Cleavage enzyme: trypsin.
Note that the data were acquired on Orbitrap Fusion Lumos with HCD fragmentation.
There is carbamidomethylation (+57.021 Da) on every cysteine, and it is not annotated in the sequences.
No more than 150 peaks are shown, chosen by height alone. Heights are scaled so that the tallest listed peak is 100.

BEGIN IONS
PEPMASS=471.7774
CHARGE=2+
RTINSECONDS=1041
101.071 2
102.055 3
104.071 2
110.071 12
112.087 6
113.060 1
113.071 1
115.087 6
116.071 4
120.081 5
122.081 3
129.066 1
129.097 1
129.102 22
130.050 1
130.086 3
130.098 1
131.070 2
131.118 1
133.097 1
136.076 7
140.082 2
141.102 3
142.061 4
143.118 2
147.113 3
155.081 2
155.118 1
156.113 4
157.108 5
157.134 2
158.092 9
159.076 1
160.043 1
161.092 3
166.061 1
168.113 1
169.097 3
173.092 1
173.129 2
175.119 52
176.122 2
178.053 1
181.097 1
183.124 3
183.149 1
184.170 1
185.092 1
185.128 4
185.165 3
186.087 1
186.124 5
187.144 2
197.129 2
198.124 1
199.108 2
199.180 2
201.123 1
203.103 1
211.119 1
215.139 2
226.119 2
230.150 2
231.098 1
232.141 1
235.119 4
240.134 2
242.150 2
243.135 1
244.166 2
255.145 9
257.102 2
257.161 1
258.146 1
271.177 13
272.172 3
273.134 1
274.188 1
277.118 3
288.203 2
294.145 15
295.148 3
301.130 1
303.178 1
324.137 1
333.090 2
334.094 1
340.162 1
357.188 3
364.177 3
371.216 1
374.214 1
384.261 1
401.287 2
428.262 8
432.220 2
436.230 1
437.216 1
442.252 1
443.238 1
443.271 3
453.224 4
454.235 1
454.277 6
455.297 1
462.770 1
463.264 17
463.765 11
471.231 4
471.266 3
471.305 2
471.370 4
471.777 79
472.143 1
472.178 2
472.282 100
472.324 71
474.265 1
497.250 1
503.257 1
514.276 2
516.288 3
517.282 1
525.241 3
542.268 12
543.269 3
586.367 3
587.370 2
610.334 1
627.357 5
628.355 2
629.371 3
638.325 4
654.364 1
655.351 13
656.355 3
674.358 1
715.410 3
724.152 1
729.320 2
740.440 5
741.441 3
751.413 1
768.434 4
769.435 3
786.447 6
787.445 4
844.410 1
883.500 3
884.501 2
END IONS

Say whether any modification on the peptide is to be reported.
No, none to report.

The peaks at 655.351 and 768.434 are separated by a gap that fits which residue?
Observed difference: 113.083. Matching residue: leucine or isoleucine (L/I). Residue mass: 113.084.

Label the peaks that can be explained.
y1 = 175.119, y2 = 288.203, y3 = 401.287, y5 = 586.367, y6 = 715.410, y7 = 786.447, b3 = 357.188, b5 = 542.268, b6 = 655.351, b7 = 768.434, y1-H2O = 157.108, y1-NH3 = 158.092, y2-NH3 = 271.177, y3-NH3 = 384.261, y4-NH3 = 455.297, b2-NH3 = 211.119, b3-NH3 = 340.162, b4-H2O = 453.224, b5-NH3 = 525.241, b6-NH3 = 638.325, b7-NH3 = 751.413, a5 = 514.276, a6 = 627.357, a7 = 740.440, parent-H2O^2 = 462.770, parent-NH3^2 = 463.264, parent^2 = 471.777, E immonium = 102.055, R-NH3 immonium = 112.087, y1 isotope = 176.122, parent-NH3^2 isotope = 463.765, b5 isotope = 543.269, y5 isotope = 587.370, a6 isotope = 628.355, b6 isotope = 656.355, a7 isotope = 741.441, b7 isotope = 769.435, y7 isotope = 787.445

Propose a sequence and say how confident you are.
RAENAIIR - firm